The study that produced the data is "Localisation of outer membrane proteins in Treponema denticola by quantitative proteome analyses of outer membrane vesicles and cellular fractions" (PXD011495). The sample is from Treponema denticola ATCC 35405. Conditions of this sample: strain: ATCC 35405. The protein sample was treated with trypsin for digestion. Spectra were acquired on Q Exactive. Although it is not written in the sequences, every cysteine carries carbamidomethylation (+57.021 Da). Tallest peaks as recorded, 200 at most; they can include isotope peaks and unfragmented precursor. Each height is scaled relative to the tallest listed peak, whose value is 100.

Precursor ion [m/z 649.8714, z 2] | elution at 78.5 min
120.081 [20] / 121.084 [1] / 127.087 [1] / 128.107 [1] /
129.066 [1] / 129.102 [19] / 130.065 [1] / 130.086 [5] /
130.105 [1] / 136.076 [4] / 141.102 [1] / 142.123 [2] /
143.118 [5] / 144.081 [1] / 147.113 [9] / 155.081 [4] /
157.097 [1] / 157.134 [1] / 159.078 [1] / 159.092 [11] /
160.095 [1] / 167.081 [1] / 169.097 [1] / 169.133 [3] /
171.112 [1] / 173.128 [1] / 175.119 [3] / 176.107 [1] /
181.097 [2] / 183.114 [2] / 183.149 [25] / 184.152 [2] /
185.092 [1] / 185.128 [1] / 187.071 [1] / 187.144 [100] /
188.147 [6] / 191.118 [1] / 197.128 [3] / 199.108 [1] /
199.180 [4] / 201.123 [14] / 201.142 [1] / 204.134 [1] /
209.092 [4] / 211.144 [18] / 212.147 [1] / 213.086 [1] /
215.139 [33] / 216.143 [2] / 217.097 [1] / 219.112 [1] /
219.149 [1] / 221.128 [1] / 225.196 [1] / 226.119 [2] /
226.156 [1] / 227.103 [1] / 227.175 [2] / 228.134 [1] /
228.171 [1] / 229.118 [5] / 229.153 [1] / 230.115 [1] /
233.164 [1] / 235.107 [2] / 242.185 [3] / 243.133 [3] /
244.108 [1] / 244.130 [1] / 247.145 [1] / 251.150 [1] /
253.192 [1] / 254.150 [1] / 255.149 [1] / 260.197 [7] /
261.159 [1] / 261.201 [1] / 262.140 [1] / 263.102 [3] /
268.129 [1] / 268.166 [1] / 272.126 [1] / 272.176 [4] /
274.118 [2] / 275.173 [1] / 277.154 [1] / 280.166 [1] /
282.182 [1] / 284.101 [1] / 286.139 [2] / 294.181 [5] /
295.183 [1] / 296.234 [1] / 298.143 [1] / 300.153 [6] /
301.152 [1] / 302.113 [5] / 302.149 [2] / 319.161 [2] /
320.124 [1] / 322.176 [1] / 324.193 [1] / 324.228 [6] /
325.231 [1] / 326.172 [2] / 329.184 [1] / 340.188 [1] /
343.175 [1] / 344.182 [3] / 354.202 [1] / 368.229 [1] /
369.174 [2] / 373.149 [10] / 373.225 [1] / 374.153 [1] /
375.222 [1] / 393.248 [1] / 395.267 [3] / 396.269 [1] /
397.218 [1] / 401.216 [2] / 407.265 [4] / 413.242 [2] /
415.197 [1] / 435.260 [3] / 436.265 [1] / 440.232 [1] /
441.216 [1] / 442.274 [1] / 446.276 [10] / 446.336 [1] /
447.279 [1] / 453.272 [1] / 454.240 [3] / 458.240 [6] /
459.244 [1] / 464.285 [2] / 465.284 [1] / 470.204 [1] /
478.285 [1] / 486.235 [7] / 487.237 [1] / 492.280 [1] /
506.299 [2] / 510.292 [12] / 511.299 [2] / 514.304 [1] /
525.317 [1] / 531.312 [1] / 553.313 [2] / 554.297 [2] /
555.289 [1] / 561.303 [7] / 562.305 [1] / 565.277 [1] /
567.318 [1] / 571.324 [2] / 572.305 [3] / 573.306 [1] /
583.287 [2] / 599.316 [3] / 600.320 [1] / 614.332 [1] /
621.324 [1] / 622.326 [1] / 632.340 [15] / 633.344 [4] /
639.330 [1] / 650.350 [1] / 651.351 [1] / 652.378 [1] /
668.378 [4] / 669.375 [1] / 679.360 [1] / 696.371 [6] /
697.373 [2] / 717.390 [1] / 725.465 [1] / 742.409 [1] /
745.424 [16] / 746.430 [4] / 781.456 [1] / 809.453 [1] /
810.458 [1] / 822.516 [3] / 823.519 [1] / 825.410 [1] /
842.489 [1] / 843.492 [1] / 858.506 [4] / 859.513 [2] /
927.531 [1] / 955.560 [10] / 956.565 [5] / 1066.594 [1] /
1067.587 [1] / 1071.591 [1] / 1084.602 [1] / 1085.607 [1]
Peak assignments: 147.113 y1 +K, 260.197 y2 +I, 446.276 y3 +W, 561.303 y4 +D, 632.340 y5 +A, 745.424 y6 +I, 858.506 y7 +I, 955.560 y8 +P, 478.285 y8²⁺, 1084.602 y9 +E, 215.139 b2 +TL, 344.182 b3 +E, 129.102 y1-H2O, 130.086 y1-NH3, 242.185 y2-H2O, 614.332 y5-H2O, 1066.594 y9-H2O, 197.128 b2-H2O, 326.172 b3-H2O, 187.144 a2, 157.134 internal IA-CO, 159.078 internal AD-CO, 183.149 internal PI-CO, 185.128 internal IA, 187.071 internal AD, 199.108 internal EP-CO, 199.180 internal II-CO, 209.092 internal EP-H2O, 211.144 internal PI, 227.103 internal EP, 227.175 internal II, 243.133 internal LE, 274.118 internal DW-CO, 300.153 internal IAD, 302.113 internal DW, 322.176 internal LEP-H2O, 324.228 internal PII, 340.188 internal LEP, 373.149 internal ADW, 395.267 internal PIIA, 413.242 internal IIAD, 415.197 internal DWI, 453.272 internal LEPI, 486.235 internal IADW, 510.292 internal PIIAD, 696.371 internal PIIADW, 159.092 immonium W, 130.105 y1-H2O M+1, 160.095 immonium W M+1, 184.152 internal PI-CO M+1, 188.147 a2 M+1, 212.147 internal PI M+1, 216.143 b2 M+1, 261.201 y2 M+1, 325.231 internal PII M+1, 374.153 internal ADW M+1, 396.269 internal PIIA M+1, 447.279 y3 M+1, 487.237 internal IADW M+1, 511.299 internal PIIAD M+1, 562.305 y4 M+1, 633.344 y5 M+1, 697.373 internal PIIADW M+1, 746.430 y6 M+1, 859.513 y7 M+1, 956.565 y8 M+1, 1085.607 y9 M+1
Call: TLEPIIADWIK (confidence 99%)
Share of listed intensity explained: 68%
Bond coverage: 9 of 10
From protein: Uncharacterized protein (TDE_0890, Q73PA9)
Residues: 530-540
Species: Treponema denticola
Residues whose order the peaks leave open: T1-L2